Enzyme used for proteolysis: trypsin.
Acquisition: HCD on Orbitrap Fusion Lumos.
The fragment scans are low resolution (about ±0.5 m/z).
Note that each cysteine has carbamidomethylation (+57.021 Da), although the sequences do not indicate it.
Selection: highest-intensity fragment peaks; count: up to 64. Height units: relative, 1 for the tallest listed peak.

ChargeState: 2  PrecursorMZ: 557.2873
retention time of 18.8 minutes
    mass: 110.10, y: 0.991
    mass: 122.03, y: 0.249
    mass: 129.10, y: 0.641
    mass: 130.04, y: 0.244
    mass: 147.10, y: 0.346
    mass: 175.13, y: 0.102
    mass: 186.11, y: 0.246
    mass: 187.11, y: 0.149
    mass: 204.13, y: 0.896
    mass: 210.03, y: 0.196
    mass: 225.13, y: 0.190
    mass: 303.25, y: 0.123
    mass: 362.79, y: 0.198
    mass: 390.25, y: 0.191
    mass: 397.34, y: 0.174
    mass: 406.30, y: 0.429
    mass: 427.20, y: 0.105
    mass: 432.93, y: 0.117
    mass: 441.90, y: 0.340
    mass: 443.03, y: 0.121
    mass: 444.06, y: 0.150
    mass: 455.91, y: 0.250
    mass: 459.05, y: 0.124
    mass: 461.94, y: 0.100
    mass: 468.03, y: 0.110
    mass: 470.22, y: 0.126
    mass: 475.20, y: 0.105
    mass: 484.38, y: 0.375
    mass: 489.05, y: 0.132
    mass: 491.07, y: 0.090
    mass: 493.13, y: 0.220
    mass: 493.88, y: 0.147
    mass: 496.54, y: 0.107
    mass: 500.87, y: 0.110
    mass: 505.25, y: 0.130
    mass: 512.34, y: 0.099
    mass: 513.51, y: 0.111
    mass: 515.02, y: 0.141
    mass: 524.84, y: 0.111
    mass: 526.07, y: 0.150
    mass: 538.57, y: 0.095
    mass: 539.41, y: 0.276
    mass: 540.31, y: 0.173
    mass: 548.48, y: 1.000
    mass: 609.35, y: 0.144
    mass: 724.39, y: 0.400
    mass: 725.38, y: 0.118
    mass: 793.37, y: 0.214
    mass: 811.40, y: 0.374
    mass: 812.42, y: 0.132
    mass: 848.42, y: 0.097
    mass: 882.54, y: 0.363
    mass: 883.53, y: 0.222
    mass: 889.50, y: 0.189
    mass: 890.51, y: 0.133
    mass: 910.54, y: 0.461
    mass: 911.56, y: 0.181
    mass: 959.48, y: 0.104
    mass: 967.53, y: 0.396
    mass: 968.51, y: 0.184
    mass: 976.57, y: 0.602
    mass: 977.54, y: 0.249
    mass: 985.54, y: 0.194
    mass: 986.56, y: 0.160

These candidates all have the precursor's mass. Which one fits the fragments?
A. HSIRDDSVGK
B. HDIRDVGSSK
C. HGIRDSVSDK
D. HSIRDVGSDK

A - HSIRDDSVGK. b and y ions matched to peaks: 19 for A, 7 for B, 6 for C and 12 for D.

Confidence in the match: secure
What each peak is: 548.48 p-H2O²⁺, 204.13 y2, 129.10 y1-H2O, 976.57 y9, 910.54 b8, 406.30 b7²⁺, 724.39 b6, 967.53 b9, 484.38 b9²⁺, 811.40 b7, 147.10 y1, 977.54 y9 isotope, 186.11 y2-H2O, 793.37 b7-H2O, 390.25 y4, 225.13 b2, 889.50 y8, 968.51 b9 isotope, 911.56 b8 isotope, 609.35 b5, 890.51 y8 isotope, 489.05 y9²⁺, 812.42 b7 isotope, 505.25 y5, 303.25 y3, 725.38 b6 isotope, 959.48 y9-NH3